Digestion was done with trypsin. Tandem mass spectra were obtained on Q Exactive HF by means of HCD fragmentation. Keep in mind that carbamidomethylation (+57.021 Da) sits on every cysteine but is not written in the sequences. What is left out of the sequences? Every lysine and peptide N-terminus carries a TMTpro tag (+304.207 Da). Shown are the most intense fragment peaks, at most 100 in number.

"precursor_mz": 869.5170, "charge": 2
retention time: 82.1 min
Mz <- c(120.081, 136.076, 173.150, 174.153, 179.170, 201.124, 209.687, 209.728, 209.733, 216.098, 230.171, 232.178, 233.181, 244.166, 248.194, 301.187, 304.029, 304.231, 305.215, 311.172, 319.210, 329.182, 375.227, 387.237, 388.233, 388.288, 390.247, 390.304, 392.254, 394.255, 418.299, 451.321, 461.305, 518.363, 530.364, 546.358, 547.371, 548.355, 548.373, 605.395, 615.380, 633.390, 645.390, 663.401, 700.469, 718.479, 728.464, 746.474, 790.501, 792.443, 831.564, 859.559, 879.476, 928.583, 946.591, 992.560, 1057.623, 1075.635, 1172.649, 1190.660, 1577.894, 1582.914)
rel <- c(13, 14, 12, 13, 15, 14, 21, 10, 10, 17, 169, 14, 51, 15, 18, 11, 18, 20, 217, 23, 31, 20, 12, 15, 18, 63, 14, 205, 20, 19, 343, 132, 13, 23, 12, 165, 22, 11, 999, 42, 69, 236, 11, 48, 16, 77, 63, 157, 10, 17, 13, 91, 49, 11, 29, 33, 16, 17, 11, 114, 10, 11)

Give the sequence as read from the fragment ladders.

Precursor m/z 869.5170, charge 2+, neutral mass 1737.019 Da.

y-ion ladder, read starting at the C-terminus, from H2O plus a proton (19.018):
y1 451.321: +432.303 = K(+304.21)
y2 548.373: +97.052 = P
y3 663.401: +115.028 = D
y4 792.443: +129.042 = E
y5 879.476: +87.033 = S
y6 992.560: +113.084 = L/I
Whole peptide (MH+) minus the last y ion: 745.47 = a gap, left open

b ladder, read from the N-terminal end, beginning with a proton (1.007):
b1 418.299: +417.292 = L/I with the terminal +304.21
b2 546.358: +128.059 = Q
b3 633.390: +87.032 = S
b4 746.474: +113.084 = L/I
b5 859.559: +113.085 = L/I
b6 946.591: +87.032 = S
b7 1075.635: +129.044 = E
b8 1190.660: +115.025 = D
From the last b ion up to MH+ less water: 529.36 = a gap (could be K(+304.21) + P, in either order)

The peptide in the match is IQSILSEDPK, at 1737.017 Da by calculation. The steps do not tell L from I, so the letters chosen there are not shown by the ladders.

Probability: 99%
Peak identities: 451.321 is y1 | 548.373 is y2 | 663.401 is y3 | 792.443 is y4 | 879.476 is y5 | 992.560 is y6 | 418.299 is b1 | 546.358 is b2 | 633.390 is b3 | 746.474 is b4 | 859.559 is b5 | 946.591 is b6 | 1075.635 is b7 | 1190.660 is b8 | 530.364 is y2-18 | 645.390 is y3-18 | 615.380 is b3-18 | 728.464 is b4-18 | 928.583 is b6-18 | 1057.623 is b7-18 | 1172.649 is b8-18 | 390.304 is a1 | 518.363 is a2 | 605.395 is a3 | 718.479 is a4 | 831.564 is a5 | 201.124 is internal SI | 216.098 is internal QS | 311.172 is internal QSI-18 | 329.182 is internal QSI | 305.215 is cleaved tag